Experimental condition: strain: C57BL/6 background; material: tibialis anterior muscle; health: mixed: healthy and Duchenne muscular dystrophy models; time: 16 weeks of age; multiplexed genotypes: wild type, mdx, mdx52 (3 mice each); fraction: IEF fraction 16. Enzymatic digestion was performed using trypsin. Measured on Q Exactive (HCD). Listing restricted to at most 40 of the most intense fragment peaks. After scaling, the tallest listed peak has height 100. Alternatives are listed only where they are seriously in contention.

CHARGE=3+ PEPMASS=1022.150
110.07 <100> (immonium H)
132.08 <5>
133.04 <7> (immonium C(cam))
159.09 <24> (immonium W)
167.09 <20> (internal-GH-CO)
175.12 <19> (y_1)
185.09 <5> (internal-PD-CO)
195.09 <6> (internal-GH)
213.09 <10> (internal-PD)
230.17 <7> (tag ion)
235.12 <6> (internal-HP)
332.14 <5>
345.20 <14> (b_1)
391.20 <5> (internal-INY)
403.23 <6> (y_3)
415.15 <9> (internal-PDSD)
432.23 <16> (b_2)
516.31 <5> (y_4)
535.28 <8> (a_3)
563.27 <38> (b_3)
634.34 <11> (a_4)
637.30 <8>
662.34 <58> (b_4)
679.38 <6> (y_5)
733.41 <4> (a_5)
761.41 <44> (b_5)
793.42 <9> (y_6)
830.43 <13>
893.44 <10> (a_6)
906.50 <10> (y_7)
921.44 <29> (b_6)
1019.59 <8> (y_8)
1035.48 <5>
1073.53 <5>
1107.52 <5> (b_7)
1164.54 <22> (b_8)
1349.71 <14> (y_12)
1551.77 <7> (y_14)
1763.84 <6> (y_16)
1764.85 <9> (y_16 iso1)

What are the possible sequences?
[TMT6plex]-DSMVVC[Carbamidomethyl]WGHPDSDGGSEIINYIVER [high]

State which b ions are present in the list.
b1, b2, b3, b4, b5, b6, b7 and b8.